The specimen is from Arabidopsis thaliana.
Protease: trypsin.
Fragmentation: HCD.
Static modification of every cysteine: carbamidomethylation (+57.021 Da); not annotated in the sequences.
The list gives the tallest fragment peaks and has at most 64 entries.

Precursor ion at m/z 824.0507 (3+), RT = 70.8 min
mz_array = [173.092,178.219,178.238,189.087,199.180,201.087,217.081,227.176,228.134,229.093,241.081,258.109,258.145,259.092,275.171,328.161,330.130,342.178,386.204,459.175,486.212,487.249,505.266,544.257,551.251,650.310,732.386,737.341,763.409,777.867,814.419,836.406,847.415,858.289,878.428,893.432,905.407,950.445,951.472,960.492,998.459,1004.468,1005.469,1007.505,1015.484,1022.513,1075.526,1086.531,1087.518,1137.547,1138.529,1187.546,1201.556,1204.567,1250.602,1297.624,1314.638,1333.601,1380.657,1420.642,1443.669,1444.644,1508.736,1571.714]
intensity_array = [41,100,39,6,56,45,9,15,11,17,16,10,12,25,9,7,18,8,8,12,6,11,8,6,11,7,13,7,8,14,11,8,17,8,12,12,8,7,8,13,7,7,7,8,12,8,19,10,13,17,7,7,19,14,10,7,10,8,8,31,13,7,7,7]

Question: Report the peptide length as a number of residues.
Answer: 21 residues long.

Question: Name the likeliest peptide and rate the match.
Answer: AEEELNNVQEIDAHDIVM(ox)EQK (99%)

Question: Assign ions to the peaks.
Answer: a(2) 173.092; b(2) 201.087; y(2)-NH3 258.145; y(2) 275.171; int. NNV 328.161; b(3) 330.130; int. LNN 342.178; y(3)-H2O 386.204; b(4) 459.175; y(4)-CH4SO 487.249; y(4) 551.251; y(5) 650.310; y(6) 763.409; y(13)-NH3^2+ 777.867; y(7) 878.428; y(8)-NH3 998.459; y(8) 1015.484; y(9) 1086.531; y(10)-CH4SO 1137.547; y(10) 1201.556; y(11)-NH3 1297.624; y(11) 1314.638; y(12) 1443.669; y(13) 1571.714